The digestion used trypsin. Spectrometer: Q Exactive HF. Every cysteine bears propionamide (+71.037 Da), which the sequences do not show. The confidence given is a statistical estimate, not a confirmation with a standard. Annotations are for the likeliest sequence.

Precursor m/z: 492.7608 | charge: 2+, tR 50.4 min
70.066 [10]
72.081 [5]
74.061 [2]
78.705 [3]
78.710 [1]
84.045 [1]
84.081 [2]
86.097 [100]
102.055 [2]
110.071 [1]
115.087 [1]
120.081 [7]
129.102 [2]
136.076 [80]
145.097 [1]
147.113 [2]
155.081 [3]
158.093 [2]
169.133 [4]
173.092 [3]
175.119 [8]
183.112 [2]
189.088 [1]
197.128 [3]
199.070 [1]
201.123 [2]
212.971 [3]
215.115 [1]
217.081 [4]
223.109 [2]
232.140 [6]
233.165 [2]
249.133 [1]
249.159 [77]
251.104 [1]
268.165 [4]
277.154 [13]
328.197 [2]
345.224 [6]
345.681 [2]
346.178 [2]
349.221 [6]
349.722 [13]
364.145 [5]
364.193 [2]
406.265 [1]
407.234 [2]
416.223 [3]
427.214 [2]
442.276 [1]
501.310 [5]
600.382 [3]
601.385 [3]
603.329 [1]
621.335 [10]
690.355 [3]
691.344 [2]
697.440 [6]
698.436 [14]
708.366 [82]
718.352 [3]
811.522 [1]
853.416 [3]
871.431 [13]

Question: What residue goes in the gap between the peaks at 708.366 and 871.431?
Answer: The step is 163.065; tyrosine (Y) has residue mass 163.063 and matches it.

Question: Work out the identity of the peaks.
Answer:
175.119  y1+ +R
232.140  y2+ +G
345.224  y3+ +L
621.335  y5+ +EF
708.366  y6+ +S
871.431  y7+ +Y
277.154  b2+ +LY
158.093  y1-NH3+
215.115  y2-NH3+
328.197  y3-NH3+
603.329  y5-H2O+
690.355  y6-H2O+
691.344  y6-NH3+
345.681  y6-H2O++
853.416  y7-H2O+
427.214  y7-H2O++
346.178  b3-H2O+
249.159  a2+
189.088  internal-SE-CO
199.070  internal-SE-H2O
217.081  internal-SE
223.109  internal-YS-CO
251.104  internal-YS
84.045  imm E-H2O
86.097  imm L/I
102.055  imm E
120.081  imm F
136.076  imm Y

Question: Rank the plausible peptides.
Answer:
  LYSEFLGR (confidence 0.99)

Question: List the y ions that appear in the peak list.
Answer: y1, y2, y3, y5, y6 and y7.